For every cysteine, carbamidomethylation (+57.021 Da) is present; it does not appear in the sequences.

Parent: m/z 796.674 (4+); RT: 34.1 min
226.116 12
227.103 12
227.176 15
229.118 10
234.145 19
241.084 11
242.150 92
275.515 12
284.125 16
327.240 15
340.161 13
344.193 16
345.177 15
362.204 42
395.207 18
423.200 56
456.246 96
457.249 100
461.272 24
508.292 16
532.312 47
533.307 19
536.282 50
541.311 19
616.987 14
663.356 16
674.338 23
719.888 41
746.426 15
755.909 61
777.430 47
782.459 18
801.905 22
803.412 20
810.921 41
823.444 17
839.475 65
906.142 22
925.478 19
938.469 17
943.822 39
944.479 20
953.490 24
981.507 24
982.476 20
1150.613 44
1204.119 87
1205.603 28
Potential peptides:
1) AGILDLGHPIYQGPNQALEDNKGHLAVQSK	99%
Modified residues: none
Calculated monoisotopic mass: 3182.6473 Da
Intensity explained: 57%
Bonds covered: 15 of 29
Protein: 2'-5'-oligoadenylate synthase 3 (Oas3, Q8VI93)
Taxon: Mus musculus
Residues the ladder does not order: A1-I3, D5-H8, P9-Y11, P14-A17, E19-D20, N21-K22, H24-L25, S29-K30
Peak assignments:
227.18: int(IL)
229.12: int(LD)
234.15: y(2)
242.15: b(3)
340.16: int(PNQ)
344.19: y(3)-H2O
345.18: y(3)-NH3
362.20: y(3)
423.20: int(DLGH)
461.27: y(4)
532.31: y(5)
541.31: y(10)++
616.99: y(17)+++
663.36: y(12)++
719.89: y(13)++
777.43: b(8)
782.46: y(7)
810.92: y(15)-NH3++
839.48: y(8)
943.82: y(26)+++
944.48: y(18)-H2O++
953.49: y(18)++
981.51: y(27)+++
1150.61: b(11)
1204.12: y(22)++

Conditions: The sample was prepared from Mus musculus. Sample details: strain: RAW264.7; material: macrophage cell line whole-cell lysate; time: 20 minutes; extract: anti-Gpr54 immunoprecipitation, on-bead tryptic digest. The enzyme used for digestion was trypsin. For these measurements the instrument was Q Exactive and fragmentation was done by HCD.